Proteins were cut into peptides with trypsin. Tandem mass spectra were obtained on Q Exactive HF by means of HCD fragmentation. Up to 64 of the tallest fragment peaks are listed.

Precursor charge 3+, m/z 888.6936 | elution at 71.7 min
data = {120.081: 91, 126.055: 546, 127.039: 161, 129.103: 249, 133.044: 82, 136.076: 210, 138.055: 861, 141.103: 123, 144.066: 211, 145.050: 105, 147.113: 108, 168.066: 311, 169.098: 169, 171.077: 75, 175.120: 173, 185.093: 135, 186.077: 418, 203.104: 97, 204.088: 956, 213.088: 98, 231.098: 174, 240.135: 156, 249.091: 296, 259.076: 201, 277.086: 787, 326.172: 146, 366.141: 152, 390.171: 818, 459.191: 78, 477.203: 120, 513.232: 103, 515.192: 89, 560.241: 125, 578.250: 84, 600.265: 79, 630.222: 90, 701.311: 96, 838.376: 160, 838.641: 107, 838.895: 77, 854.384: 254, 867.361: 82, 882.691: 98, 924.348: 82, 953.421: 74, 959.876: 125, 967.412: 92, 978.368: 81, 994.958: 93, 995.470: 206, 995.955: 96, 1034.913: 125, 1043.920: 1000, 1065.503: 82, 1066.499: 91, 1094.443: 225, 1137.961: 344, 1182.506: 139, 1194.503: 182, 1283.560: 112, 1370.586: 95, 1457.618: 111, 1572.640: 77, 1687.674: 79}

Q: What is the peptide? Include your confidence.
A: M(ox)ELSTPAAC(cam)DDSSTSQEHTSHDEL [99%]

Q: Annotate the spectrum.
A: y19^2 (1043.920), b3 (390.171), b2 (277.086), y21^2 (1137.961), a2 (249.091), y20^2 (1094.443), b2-H2O (259.076), y22^2 (1194.503), int PA (169.098), y7 (838.376), int PAA (240.135), b3-CH4SO (326.172), y10 (1182.506), y19-H2O^2 (1034.913), y17^2 (959.876), b5-H2O (560.241), int PA-CO (141.103), b4 (477.203), y11 (1283.560), y13 (1457.618), y4 (513.232), precursor-H2O^3 (882.691), b2-CH4SO (213.088), y6 (701.311), y12 (1370.586), y8 (967.412), int PAAC(cam)DD (630.222), int PAAC(cam)D (515.192), b5 (578.250), immonium C(cam) (133.044), precursor-CH4SO^3 (867.361), y16^2 (924.348), y5 (600.265), y15 (1687.674), b4-H2O (459.191), y14 (1572.640)

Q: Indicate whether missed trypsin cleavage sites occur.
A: Missed sites: 0.

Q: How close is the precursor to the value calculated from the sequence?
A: We calculate m/z 888.6939, so the error is -0.4 ppm.